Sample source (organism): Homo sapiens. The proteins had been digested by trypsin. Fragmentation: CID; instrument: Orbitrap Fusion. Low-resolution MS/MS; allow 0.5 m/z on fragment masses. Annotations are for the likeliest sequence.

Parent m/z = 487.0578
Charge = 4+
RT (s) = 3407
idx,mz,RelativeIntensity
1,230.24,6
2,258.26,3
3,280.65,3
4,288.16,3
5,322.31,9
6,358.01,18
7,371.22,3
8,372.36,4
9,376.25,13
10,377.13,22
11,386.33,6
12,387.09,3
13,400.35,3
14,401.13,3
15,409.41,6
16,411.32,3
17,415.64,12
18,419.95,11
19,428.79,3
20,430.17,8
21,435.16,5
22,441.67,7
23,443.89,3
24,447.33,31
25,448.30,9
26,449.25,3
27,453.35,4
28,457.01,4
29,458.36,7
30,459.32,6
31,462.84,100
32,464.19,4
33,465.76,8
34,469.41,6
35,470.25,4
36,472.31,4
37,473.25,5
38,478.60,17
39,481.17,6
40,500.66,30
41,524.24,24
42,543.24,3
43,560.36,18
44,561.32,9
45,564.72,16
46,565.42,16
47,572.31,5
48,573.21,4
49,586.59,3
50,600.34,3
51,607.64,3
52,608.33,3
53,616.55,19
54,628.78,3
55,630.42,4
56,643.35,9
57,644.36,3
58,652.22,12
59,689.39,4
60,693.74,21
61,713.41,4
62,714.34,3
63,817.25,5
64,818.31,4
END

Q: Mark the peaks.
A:
| m/z | ion |
|---|---|
| 376.25 | y1 |
| 447.33 | y2 |
| 560.36 | y3 |
| 689.39 | y4 |
| 616.55 | y7²⁺ |
| 652.22 | y8²⁺ |
| 430.17 | b2 |
| 572.31 | b4 |
| 643.35 | b5 |
| 322.31 | b5²⁺ |
| 358.01 | b6²⁺ |
| 564.72 | b8²⁺ |
| 693.74 | b10²⁺ |
| 448.30 | y2 iso1 |
| 561.32 | y3 iso1 |
| 644.36 | b5 iso1 |

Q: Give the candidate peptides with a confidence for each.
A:
  [TMT6plex]-SLAAAAGK[TMT6plex]QELAK[TMT6plex] (firm, 99%)

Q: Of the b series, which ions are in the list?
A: b2, b4, b5, b6, b8 and b10.

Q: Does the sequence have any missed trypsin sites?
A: Yes, 1; the enzyme did not cut after K8.

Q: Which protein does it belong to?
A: Somatostatin (SST, P61278), residues 38 to 50.

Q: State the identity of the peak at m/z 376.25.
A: m/z 376.25 is y1: the last residue (K), charge 1+.